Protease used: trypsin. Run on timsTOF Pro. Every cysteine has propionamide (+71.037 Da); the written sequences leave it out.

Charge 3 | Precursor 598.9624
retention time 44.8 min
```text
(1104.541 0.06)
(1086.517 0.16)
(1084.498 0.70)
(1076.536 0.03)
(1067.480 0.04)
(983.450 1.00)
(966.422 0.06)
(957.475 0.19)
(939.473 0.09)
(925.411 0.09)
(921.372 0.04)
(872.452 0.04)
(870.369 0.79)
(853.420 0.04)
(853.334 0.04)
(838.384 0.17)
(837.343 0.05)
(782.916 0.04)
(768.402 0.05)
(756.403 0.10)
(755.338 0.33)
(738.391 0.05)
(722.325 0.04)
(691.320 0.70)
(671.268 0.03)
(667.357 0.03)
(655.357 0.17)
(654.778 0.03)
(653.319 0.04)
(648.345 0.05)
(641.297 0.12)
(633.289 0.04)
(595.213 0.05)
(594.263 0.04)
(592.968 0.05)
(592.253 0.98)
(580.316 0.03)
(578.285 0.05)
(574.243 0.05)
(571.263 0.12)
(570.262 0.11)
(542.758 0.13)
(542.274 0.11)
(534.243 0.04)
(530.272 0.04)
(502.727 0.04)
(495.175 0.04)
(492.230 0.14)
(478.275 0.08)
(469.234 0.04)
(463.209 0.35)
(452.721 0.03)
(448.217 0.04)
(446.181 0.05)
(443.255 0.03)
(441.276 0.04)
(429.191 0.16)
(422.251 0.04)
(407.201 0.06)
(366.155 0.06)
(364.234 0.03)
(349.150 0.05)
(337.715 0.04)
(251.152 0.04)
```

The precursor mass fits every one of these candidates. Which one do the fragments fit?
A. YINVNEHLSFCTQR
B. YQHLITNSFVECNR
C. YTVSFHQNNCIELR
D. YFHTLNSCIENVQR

The answer is YQHLITNSFVECNR, option B. b and y ions with a match: 0 for A, 11 for B, 0 for C and 0 for D.

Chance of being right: 99%
Peak assignments: 251.152 (int. HL), 349.150 (int. NSF), 364.234 (int. HLI), 429.191 (b3), 446.181 (y3-NH3), 448.217 (int. NSFV), 463.209 (y3), 542.274 (b4), 574.243 (y4-H2O), 592.253 (y4), 655.357 (b5), 691.320 (y5), 738.391 (b6-H2O), 756.403 (b6), 838.384 (y6), 853.420 (b7-NH3), 925.411 (y7), 939.473 (b8-H2O), 957.475 (b8), 1104.541 (b9)